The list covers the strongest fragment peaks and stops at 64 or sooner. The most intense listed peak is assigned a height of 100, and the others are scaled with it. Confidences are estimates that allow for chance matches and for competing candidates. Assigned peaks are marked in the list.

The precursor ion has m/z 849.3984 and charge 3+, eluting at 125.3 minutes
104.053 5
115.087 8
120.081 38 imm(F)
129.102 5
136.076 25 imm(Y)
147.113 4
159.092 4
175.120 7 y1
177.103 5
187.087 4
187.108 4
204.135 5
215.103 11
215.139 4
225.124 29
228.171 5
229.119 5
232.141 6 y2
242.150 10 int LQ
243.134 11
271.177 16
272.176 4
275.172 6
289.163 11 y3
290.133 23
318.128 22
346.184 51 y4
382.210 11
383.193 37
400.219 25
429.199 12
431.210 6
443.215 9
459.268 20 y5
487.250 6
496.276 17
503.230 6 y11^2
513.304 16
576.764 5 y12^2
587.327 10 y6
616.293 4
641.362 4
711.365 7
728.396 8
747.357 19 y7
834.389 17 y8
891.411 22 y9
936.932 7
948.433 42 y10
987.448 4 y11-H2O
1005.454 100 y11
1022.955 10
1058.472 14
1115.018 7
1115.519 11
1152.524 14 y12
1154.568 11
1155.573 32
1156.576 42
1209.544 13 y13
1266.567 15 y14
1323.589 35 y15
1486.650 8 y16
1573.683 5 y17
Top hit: [+43.0058]-SLRLQSSSASYGGGFGGGSC[+57.0215]QLGGGR
ID confidence: very strong, 99%
Next best: none
Mods: carbamylation on the N-terminus and carbamidomethylation on C20 | Calculated mass: 2545.1728 Da | Precursor mass error: +0.2 ppm | Share of listed intensity explained: 50% | Bond coverage: 17 of 25 | Protein: Keratin, type I cytoskeletal 13 (KRT13, P13646) | Species: Homo sapiens | Neutral mass: 2545.173 Da | Order not shown by the fragments: S1-A9

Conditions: The sample was sourced from Homo sapiens. Experimental condition: material: stimulated saliva; extract: LysC and trypsin digest; method: nano-LC C18 reversed phase, Q Exactive HF, top12 DDA HCD. Protein digestion was performed with trypsin. Fragmented using HCD.